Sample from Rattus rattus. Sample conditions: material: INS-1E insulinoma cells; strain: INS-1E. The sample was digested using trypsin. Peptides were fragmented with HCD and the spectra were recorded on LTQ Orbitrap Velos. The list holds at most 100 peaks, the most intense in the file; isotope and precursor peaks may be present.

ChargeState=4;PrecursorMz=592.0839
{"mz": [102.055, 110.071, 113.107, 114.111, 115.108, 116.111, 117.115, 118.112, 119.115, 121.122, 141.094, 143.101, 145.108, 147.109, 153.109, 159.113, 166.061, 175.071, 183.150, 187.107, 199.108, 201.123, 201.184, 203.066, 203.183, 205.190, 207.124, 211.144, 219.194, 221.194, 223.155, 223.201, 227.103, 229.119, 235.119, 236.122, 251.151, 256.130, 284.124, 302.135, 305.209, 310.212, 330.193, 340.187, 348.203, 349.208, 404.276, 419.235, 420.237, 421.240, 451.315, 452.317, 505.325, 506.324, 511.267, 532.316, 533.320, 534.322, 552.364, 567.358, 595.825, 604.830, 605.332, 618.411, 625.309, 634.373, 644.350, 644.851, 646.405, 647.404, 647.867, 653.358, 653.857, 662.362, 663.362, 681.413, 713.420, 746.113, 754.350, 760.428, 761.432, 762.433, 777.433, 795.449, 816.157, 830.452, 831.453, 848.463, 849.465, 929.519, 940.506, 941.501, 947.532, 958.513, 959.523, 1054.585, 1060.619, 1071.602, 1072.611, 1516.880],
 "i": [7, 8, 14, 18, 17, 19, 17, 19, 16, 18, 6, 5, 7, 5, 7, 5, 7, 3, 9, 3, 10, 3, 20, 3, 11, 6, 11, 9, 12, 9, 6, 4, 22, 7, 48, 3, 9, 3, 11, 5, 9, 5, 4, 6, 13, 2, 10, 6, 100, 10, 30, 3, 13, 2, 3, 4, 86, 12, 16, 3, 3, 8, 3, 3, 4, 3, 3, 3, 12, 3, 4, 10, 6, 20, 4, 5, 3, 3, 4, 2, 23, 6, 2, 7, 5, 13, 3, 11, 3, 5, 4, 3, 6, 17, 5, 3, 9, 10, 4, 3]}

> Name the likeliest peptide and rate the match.
(itraq8)-DLLDSVLPHLYNETK(itraq8) (0.99)

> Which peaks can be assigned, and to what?
b1 420.237
b2 533.320
internal PH 235.119
y1 451.315
b4 761.432
tag reporter 116.111
tag reporter 118.112
tag reporter 121.122
tag reporter 114.111
tag reporter 115.108
y5 958.513
tag reporter 117.115
y2 552.364
tag reporter 119.115
tag reporter 113.107
a2 505.325
b5-18 830.452
internal LPH 348.203
b2 M+1 534.322
b3 646.405
internal DSV-18 284.124
b5 848.463
internal PH-28 207.124
y8^2 653.358
y6 1071.602
b1 M+1 421.240
internal LP 211.144
whole tag 305.209
internal HL 251.151
internal LP-28 183.150
b7 1060.619
imm H 110.071
y7^2 604.830
internal LD 229.119
y4 795.449
imm E 102.055
b4 M+1 762.433
y8^2 M+1 653.857
b6 947.532
internal HL-28 223.155
internal DSV 302.135
y3 681.413
internal SV-28 159.113
internal VLP 310.212
y5 M+1 959.523
b6-18 929.519
y5-18 940.506
internal PHLYN 625.309
internal PHLYNE 754.350
b9^2 647.867
y6 M+1 1072.611
internal LD-28 201.123
y1 M+1 452.317
internal PH M+1 236.122
y8-18^2 644.350
b5 M+1 849.465
internal DS 203.066
b5-18 M+1 831.453
a3 618.411
internal SV 187.107
y5-18 M+1 941.501
internal PHLY 511.267
y7-18^2 595.825
y8-18^2 M+1 644.851
y7^2 M+1 605.332
b3 M+1 647.404
internal DS-28 175.071
internal LPH M+1 349.208
a2 M+1 506.324
y4-18 777.433

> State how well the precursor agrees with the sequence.
That is an error of -3.6 ppm, since the calculated m/z is 592.0860.